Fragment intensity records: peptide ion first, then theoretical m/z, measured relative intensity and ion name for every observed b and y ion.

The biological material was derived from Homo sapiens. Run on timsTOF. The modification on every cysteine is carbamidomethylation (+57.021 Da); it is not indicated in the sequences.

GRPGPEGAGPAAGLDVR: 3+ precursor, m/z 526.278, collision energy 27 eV
274.187 39 y2
389.214 36 y3
390.193 63 b9^2+
399.727 44 y8^2+
428.238 45 y9^2+
438.720 50 b10^2+
474.238 25 b11^2+
502.298 29 y4
509.757 56 b12^2+
538.268 54 b13^2+
559.320 63 y5
594.299 56 b6
630.357 58 y6
651.321 36 b7
652.323 66 b15^2+
701.394 100 y7
722.358 68 b8
779.379 62 b9
798.447 56 y8
855.468 42 y9
876.432 72 b10
947.469 39 b11
983.527 15 y11
1018.506 22 b12

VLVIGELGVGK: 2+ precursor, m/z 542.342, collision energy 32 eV
213.160 55 b2
303.203 48 y3
312.228 73 b3
360.224 53 y4
473.308 51 y5
602.351 61 y6
659.372 95 y7
772.456 93 y8
871.525 100 y9
984.609 30 y10

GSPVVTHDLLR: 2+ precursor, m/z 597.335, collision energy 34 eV
288.203 34 y2
341.182 30 b4
401.287 21 y3
440.250 28 b5
516.314 27 y4
541.298 15 b6
653.373 100 y5
754.421 96 y6
793.384 8 b8
853.489 93 y7
952.557 23 y8
1049.610 10 y9

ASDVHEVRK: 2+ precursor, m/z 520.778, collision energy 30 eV
274.103 81 b3
303.214 75 y2
402.282 40 y3
510.231 75 b5
531.325 54 y4
639.273 25 b6
668.384 60 y5
767.452 100 y6
882.479 32 y7
969.511 47 y8

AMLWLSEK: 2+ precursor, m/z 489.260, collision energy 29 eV
316.169 60 b3
363.187 59 y3
476.271 53 y4
662.351 87 y5
775.435 100 y6
906.475 90 y7

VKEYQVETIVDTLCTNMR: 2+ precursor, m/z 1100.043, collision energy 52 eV
357.213 100 b3
648.335 65 b5
747.404 96 b6
876.446 13 b7
1010.439 50 y8
1090.578 49 b9
1452.682 66 y12